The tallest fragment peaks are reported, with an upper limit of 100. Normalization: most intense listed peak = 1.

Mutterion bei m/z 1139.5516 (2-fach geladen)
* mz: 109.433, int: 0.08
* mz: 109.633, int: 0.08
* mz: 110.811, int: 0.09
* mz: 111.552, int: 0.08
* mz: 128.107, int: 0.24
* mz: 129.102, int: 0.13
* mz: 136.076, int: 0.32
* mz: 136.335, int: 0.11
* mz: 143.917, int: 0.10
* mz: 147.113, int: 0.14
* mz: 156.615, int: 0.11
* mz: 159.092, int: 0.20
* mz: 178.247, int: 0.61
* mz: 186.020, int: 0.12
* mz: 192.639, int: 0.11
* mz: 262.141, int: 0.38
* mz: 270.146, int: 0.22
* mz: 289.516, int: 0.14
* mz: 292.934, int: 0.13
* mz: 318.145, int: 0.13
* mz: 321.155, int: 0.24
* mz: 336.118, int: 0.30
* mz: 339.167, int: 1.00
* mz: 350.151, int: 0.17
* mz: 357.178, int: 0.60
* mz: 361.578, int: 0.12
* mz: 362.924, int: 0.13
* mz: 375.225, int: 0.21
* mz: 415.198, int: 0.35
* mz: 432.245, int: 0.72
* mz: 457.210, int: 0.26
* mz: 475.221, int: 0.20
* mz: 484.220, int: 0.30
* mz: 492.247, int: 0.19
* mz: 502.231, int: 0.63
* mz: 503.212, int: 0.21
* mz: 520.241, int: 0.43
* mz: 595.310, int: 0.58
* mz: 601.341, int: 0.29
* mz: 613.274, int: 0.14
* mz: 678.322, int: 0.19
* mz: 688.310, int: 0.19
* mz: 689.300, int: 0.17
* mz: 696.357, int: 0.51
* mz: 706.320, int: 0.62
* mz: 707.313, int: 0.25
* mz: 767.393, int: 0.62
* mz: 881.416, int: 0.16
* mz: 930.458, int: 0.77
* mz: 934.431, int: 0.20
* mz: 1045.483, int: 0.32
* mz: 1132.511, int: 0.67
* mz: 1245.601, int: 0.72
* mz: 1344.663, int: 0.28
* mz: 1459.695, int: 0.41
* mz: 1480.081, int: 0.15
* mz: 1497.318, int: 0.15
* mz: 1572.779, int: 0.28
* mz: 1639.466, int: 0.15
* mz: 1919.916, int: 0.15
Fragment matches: y1 +K = 147.113, y2 +D = 262.141, y3 +I = 375.225, y4 +G = 432.245, y5 +Y = 595.310, y6 +T = 696.357, y7 +A = 767.393, y8 +Y = 930.458, y9 +D = 1045.483, y10 +S = 1132.511, y11 +L = 1245.601, y12 +V = 1344.663, y13 +D = 1459.695, y14 +L = 1572.779, b2 +(ac)-LN = 270.146, b3 +S = 357.178, b4 +Y = 520.241, b5 +W = 706.320, b7 +LD = 934.431, y1-H2O = 129.102, b3-H2O = 339.167, b4-H2O = 502.231, b4-NH3 = 503.212, b5-H2O = 688.310, b5-NH3 = 689.300, a1 = 128.107, a4 = 492.247, a5 = 678.322, internal YW = 350.151, internal WLD = 415.198, immonium Y = 136.076, immonium W = 159.092
Match: (ac)-LNSYWLDVLSDYATYGIDK
Chance of being right: 85%
Modified residues: acetylation on the N-terminus | Precursor mass error: +2.0 ppm | Backbone bonds with an ion: 17 of 18 | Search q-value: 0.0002

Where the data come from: Material from Prevotella intermedia ATCC 25611 = DSM 20706 was analysed. The sample: strain: ATCC 25611. The digest was prepared with trypsin. The instrument used was Orbitrap Fusion Lumos.